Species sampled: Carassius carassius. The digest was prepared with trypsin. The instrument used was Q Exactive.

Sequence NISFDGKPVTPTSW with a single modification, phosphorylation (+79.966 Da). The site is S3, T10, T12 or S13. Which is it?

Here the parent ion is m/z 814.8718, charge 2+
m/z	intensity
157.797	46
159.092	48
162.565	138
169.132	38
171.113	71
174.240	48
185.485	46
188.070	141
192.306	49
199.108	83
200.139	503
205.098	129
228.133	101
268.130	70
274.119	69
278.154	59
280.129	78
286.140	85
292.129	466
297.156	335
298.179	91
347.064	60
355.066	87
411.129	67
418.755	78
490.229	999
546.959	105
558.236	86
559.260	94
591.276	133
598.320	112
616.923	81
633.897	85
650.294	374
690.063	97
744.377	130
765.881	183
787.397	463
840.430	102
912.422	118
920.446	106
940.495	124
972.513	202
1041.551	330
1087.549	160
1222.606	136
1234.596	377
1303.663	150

The assignment to S3 agrees with y7 at 787.397, y9 at 972.513 and y10 at 1087.549, while the assignment to T10 does not. Putting the modification on S3 matches y4 at 490.229, y7 at 787.397 and y9 at 972.513; putting it on T12 does not. It is S3, and not S13, that fits y2 at 292.129, y4 at 490.229 and y7 at 787.397. The modification sits at S3, so the peptide is NIS[+79.9663]FDGKPVTPTSW.

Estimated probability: 99%
Identified fragments:
- 205.098: y1
- 292.129: y2
- 490.229: y4
- 591.276: y5
- 787.397: y7
- 972.513: y9
- 1087.549: y10
- 228.133: b2
- 274.119: y2-H2O
- 297.156: b3-H3PO4
- 940.495: b9-H3PO4
- 200.139: a2
- 765.881: precursor-H3PO4 2+
- 171.113: int(TP-CO)
- 199.108: int(TP)
- 268.130: int(PTS-H2O)
- 286.140: int(PTS)
- 159.092: W immonium